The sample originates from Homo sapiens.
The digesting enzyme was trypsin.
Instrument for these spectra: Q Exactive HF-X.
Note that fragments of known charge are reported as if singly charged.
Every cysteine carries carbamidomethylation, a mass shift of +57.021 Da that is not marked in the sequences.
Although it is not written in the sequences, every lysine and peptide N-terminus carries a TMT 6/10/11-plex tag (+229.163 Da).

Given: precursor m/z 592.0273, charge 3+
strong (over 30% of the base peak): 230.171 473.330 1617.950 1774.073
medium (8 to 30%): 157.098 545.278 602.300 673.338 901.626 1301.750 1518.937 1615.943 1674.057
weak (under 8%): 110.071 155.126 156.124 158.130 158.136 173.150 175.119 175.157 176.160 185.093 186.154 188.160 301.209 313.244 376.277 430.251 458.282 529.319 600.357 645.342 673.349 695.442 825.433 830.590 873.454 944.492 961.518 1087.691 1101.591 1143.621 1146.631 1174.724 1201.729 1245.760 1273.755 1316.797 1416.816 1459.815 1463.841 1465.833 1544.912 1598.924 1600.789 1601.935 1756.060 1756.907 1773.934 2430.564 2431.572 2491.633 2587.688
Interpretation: TGQEEGLKPK
Assignment confidence: 0.90
PTMs: only the fixed ones; Elemental formula: C70[13C]12H139N16[15N]3O23; Calculated monoisotopic mass: 1773.0605 Da; Share of listed intensity explained: 38%; Bonds covered: 4 of 9; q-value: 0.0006; Species: Homo sapiens; Neutral mass: 1773.060 Da; Stretches of unproven order: T1-E4, E5-L7
Interpreted peaks: y1 376.277 | y2 473.330 | y3 830.590 | b4 645.342 | b7 944.492 | b8 1301.750 | a8 1273.755 | prec 1774.073 | intact tag 230.171